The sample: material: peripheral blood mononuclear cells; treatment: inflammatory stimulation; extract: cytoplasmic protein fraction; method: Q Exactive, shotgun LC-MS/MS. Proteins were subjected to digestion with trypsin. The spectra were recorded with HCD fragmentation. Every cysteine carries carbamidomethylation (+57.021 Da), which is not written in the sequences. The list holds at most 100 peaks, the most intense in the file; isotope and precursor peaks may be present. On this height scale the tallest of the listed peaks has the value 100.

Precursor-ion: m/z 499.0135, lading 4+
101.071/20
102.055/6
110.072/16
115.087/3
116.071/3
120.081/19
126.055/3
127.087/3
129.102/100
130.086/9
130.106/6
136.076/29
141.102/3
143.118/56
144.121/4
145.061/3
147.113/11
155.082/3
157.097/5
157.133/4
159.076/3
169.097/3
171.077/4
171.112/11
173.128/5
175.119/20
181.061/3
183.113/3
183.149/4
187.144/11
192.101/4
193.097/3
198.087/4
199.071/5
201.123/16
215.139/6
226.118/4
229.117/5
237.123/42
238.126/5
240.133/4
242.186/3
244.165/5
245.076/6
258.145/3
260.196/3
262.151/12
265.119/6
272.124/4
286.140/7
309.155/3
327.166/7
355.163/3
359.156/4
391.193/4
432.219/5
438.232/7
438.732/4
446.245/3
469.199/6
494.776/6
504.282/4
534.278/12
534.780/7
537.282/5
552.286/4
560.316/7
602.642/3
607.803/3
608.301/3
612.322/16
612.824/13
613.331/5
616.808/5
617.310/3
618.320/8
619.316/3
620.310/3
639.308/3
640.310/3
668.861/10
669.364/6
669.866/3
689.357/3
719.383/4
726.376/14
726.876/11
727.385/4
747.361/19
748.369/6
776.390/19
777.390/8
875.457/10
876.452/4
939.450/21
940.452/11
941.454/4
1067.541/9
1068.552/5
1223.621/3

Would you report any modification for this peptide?
None.

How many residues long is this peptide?
It has 18 residues.

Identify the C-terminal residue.
Arginine, R.

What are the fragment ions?
y1	175.119
y3	432.219
y4	560.316
y5	689.357
y6	776.390
y7	939.450
y8	1067.541
y8++	534.278
y10++	612.322
y11++	668.861
y11+++	446.245
y12++	726.376
b2	171.112
b7-H2O	639.308
a2	143.118
int GVD	272.124
int DIG	286.140
int SGVD	359.156
imm Q	101.071
imm E	102.055
imm Y	136.076
a2 isotope	144.121
y8++ isotope	534.780
y10++ isotope	612.824
y10++ 2nd isotope	613.331
b7-H2O isotope	640.310
y11++ isotope	669.364
y11++ 2nd isotope	669.866
y12++ isotope	726.876
y12++ 2nd isotope	727.385
y6 isotope	777.390
y7 isotope	940.452
y7 2nd isotope	941.454
y8 isotope	1068.552

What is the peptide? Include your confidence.
GLQSGVDIGVKYSEKQER
Posterior probability: 98%

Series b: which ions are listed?
b2.

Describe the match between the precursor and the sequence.
The expected m/z is 499.0142, making the error -1.4 ppm.